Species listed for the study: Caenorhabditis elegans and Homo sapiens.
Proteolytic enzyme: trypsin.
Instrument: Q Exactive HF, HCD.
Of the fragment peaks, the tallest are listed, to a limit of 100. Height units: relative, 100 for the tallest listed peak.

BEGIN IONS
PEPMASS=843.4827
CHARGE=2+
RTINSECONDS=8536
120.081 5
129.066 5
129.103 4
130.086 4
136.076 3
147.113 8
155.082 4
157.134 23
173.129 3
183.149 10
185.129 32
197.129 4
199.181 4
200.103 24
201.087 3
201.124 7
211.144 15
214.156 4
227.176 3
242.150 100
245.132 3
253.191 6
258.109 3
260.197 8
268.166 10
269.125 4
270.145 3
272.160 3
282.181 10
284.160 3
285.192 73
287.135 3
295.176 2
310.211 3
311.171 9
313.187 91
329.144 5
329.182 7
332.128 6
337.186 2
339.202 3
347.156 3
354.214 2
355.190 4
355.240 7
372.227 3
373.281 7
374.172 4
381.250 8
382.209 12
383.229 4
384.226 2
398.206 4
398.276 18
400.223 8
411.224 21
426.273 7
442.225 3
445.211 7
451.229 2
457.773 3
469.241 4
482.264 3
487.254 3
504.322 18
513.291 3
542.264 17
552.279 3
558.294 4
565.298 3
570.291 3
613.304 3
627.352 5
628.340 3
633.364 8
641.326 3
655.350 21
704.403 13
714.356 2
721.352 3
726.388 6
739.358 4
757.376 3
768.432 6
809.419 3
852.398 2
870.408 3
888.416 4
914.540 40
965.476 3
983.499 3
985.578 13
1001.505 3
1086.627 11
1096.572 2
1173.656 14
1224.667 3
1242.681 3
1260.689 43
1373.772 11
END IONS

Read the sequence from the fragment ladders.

In neutral form, the 2+ precursor at m/z 843.4827 has a mass of 1684.951 Da.

The y-ion series, read from the C-terminus, with a start of 19.018 (water plus a proton):
y1 147.113: +128.095 = K
y2 260.197: +113.084 = L/I
y3 373.281: +113.084 = L/I
y4 504.322: +131.041 = M
y5 633.364: +129.042 = E
y6 704.403: +71.039 = A
y8 914.540: +210.137 = possibly L/I + P
y9 985.578: +71.038 = A
y10 1086.627: +101.049 = T
y11 1173.656: +87.029 = S
y12 1260.689: +87.033 = S
y13 1373.772: +113.083 = L/I
The last y ion falls 312.19 short of MH+, which corresponds to perhaps R + R

Here is the b series, read from the N-terminus and starting from a proton (1.007):
b2 185.129: +184.122 = possibly A + L/I
b3 242.150: +57.021 = G
b4 313.187: +71.037 = A
b5 426.273: +113.086 = L/I

Partial sequence: [184.122 Da]GALSSTA[210.137 Da]AEMLLK. L = Leu or Ile.

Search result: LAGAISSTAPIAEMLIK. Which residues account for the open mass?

Gap 184.122 -> LA (184.121)
Gap 210.137 -> PI (210.137)
Whole peptide: calculated 1684.943 Da, measured 1684.951.

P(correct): 99%
Ion assignments:
int. AG 129.066
y1-H2O 129.103
y1-NH3 130.086
y1 147.113
a2 157.134
int. IS-CO 173.129
int. PI-CO 183.149
b2 185.129
int. LI-CO 199.181
int. AGA 200.103
int. AE 201.087
int. IS 201.124
int. PI 211.144
a3 214.156
int. LI 227.176
b3 242.150
int. ML 245.132
y2 260.197
int. TAP 270.145
int. AIS 272.160
int. API 282.181
a4 285.192
b4-H2O 295.176
b4 313.187
int. GAIS 329.182
int. AEM 332.128
int. SSTA 347.156
y3 373.281
int. EML 374.172
int. TAPI 383.229
a5 398.276
int. PIAE 411.224
b5 426.273
int. IAEM 445.211
y8^2 457.773
y4 504.322
int. PIAEM 542.264
y5 633.364
int. PIAEML 655.350
y6 704.403
y8 914.540
y9 985.578
y10 1086.627
y11 1173.656
y12-H2O 1242.681
y12 1260.689
y13 1373.772